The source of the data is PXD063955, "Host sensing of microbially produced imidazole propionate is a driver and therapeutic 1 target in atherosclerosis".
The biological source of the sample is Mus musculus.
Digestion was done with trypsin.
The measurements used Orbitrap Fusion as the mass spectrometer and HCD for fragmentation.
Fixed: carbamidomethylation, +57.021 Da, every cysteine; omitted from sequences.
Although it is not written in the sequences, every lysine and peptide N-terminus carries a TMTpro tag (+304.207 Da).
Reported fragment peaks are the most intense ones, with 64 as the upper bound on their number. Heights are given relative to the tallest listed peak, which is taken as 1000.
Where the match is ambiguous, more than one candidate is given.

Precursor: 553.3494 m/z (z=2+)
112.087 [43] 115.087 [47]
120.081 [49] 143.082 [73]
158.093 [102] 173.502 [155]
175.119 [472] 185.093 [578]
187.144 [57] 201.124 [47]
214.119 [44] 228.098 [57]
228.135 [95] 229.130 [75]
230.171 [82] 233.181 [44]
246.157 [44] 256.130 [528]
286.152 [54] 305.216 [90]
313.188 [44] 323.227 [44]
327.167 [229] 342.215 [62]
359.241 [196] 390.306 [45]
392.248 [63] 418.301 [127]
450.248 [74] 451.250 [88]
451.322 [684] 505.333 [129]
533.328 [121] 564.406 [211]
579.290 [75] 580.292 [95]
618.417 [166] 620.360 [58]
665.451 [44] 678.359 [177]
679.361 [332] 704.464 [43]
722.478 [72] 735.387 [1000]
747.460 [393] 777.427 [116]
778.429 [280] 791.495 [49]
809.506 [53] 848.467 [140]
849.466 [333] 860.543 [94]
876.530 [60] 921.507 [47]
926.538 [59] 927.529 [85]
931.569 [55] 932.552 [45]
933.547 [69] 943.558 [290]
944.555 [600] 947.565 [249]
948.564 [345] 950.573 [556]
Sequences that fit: {"SLLELAR": "99%"}
PTMs: only the fixed ones | Calculated monoisotopic mass: 1104.6827 Da | Error: +1.4 ppm | Matched intensity: 18% | Cleavages seen: 6 of 6 | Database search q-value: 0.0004 | Protein match: Nuclear autoantigenic sperm protein (Nasp, Q99MD9) | Neutral mass: 1104.684 Da
Peak labels:
| m/z | ion |
|---|---|
| 175.12 | y1 |
| 747.46 | b4 |
| 359.24 | y3 |
| 618.42 | b3 |
| 505.33 | b2 |
| 158.09 | y1-NH3 |
| 860.54 | b5 |
| 305.22 | tag ion |
| 229.13 | y2-NH3 |
| 392.25 | b1 |
| 342.22 | y3-NH3 |
| 246.16 | y2 |
| 112.09 | imm. R-NH3 |